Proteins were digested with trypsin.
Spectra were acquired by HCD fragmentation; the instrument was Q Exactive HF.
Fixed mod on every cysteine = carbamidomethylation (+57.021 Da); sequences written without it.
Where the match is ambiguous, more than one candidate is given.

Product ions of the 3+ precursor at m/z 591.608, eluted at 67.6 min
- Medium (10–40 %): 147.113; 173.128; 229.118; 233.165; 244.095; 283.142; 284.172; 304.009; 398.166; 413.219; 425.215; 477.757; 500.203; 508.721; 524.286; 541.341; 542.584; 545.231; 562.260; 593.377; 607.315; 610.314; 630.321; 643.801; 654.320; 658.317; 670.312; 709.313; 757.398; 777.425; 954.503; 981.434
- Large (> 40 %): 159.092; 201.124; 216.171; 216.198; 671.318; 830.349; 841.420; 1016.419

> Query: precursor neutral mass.
1771.802 Da, found by subtracting 1.00728 from the m/z and multiplying the difference by 3.

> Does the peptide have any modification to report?
No reportable modification.

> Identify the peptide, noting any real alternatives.
FPNADLVWCQEEHK (very high, 99%)

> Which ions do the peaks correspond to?
147.11 -> y1 | 284.17 -> y2 | 413.22 -> y3 | 670.31 -> y5 | 830.35 -> y6 | 1016.42 -> y7 | 508.72 -> y7(2+) | 542.58 -> y13(3+) | 545.23 -> b5 | 658.32 -> b6 | 757.40 -> b7 | 500.20 -> y7-NH3(2+) | 630.32 -> a6 | 283.14 -> internal PNA | 398.17 -> internal PNAD | 159.09 -> immonium W
Further peaks fit a co-eluting peptide: EVLGIM[+15.9949]VSYR/2 at m/z 591.81, with 229.12 -> b2 | 425.22 -> y3 | 524.29 -> y4 | 671.32 -> y5 | 841.42 -> y7 | 954.50 -> y8